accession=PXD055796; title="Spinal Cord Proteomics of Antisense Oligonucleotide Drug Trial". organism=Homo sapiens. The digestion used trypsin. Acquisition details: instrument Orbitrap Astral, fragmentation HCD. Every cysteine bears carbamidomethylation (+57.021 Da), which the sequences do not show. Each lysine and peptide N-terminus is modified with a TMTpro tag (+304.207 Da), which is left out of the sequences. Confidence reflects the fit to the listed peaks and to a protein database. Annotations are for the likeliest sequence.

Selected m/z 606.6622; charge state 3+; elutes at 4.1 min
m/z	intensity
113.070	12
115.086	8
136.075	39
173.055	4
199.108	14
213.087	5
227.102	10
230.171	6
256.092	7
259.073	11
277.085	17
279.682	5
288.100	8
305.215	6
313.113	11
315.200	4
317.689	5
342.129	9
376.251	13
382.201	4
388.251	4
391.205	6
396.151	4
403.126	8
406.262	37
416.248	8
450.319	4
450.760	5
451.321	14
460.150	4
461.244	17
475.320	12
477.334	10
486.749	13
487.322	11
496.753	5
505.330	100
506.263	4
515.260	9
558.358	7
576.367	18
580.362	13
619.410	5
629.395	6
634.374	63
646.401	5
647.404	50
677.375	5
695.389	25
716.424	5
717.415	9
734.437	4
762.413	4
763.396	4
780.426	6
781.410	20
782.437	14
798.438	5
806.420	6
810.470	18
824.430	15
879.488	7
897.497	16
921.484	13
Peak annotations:
- Y immonium, 136.075
- cleaved tag, 305.215
- int(PED), 342.129
- b1, 376.251
- y1, 451.321
- y5^2, 461.244
- b2, 475.320
- b3-H2O, 558.358
- b3, 576.367
- y2, 580.362
- a4, 619.410
- b4-H2O, 629.395
- b4, 647.404
- y3-H2O, 677.375
- y3, 695.389
- y4-H2O, 806.420
- b5, 810.470
- y4, 824.430
- b6-H2O, 879.488
- b6, 897.497
- y5, 921.484
ID: AVTAYSPEDEK
Reliability: very strong
Mods: only the fixed ones
Elemental formula: C68[13C]14H130N14[15N]4O27
Monoisotopic mass: 1816.9704 Da
Matched intensity: 39%
Cleavages seen: 10 of 10
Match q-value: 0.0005
Protein: Uncharacterized protein KIAA0513 (KIAA0513, O60268)
Residues: 274-284
Organism: Homo sapiens
Measured neutral mass: 1816.965 Da
Residues whose order the peaks leave open: none